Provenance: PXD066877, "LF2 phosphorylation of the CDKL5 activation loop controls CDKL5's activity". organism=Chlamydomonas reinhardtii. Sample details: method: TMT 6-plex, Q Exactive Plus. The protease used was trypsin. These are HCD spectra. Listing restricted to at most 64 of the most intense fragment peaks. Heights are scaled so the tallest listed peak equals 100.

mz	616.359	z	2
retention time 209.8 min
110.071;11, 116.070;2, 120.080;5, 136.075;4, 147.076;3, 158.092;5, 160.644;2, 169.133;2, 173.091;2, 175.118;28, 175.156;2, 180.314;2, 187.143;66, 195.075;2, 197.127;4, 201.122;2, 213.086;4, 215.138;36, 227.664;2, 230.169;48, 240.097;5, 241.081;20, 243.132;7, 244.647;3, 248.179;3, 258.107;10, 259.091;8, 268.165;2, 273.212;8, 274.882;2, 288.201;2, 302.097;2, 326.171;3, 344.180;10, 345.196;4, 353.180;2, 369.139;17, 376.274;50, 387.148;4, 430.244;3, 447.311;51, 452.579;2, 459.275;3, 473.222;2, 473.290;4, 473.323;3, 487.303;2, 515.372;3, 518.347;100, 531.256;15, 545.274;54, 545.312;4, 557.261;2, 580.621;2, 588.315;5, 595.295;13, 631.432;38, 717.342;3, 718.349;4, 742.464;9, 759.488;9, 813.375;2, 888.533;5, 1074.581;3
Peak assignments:
m/z 376.274: y1
m/z 447.311: y2
m/z 518.347: y3
m/z 631.432: y4
m/z 759.488: y5
m/z 888.533: y6
m/z 215.138: b2
m/z 344.180: b3
m/z 473.222: b4
m/z 742.464: y5-NH3
m/z 197.127: b2-H2O
m/z 326.171: b3-H2O
m/z 187.143: a2
m/z 240.097: int EQ-H2O
m/z 241.081: int EE-H2O
m/z 243.132: int LE
m/z 258.107: int EQ
m/z 259.091: int EE
m/z 369.139: int EEQ-H2O
m/z 387.148: int EEQ
m/z 230.169: tag ion
Top hit: TLEEQIAAK(tmt), 99%
Modifications: a TMT 6/10/11-plex tag on K9
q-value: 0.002
Protein: Trichohyalin-plectin-homology domain-containing protein (CHLRE_14g629200v5, A8IUX7)
Position in protein: 411-419
Precursor neutral mass: 1230.703 Da